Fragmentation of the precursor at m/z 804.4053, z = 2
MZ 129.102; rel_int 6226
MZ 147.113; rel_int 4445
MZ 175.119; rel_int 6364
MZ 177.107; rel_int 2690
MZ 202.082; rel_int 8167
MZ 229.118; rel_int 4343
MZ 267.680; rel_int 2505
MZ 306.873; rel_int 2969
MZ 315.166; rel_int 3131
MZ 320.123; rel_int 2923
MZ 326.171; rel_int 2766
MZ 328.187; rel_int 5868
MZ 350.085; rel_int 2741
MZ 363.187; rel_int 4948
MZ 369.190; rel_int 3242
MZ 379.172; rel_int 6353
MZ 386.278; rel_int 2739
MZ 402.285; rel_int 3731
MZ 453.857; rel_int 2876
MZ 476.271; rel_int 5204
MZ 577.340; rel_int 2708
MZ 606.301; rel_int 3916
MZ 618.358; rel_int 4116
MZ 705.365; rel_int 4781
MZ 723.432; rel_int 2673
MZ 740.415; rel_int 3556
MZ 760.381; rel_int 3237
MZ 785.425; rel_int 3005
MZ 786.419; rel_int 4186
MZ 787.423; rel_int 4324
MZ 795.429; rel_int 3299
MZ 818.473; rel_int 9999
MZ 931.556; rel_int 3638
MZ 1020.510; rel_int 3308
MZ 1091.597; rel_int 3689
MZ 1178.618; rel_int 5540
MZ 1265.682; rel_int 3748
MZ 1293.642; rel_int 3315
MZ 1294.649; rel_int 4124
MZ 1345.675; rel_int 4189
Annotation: 175.12 (y1 +R); 402.29 (y3 +VK); 618.36 (y5 +TD); 818.47 (y7 +TV); 931.56 (y8 +I); 1178.62 (y10 +SC(cam)); 1293.64 (y11 +D); 202.08 (b2 +SN); 315.17 (b3 +L); 1294.65 (y11 isotope)
Best match: SNLDSC(cam)ITVTDVKR
Posterior probability: 99%
PTMs: carbamidomethylation on C6 | Calculated monoisotopic mass: 1606.7985 Da | Precursor error: -1.5 ppm | Explained intensity: 31% | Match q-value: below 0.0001 | Residues the ladder does not order: S1-N2, S5-C6, T8-V9, T10-D11, V12-K13

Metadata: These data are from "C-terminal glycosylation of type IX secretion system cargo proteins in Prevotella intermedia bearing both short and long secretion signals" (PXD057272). The sample originates from Prevotella intermedia ATCC 25611 = DSM 20706. The sample: strain: ATCC 25611; medium: brain-heart infusion and tryptic soy broth with hemin, vitamin K and cysteine; time: 24 h growth. Proteolysis was carried out with trypsin. The data come from Orbitrap Fusion Lumos.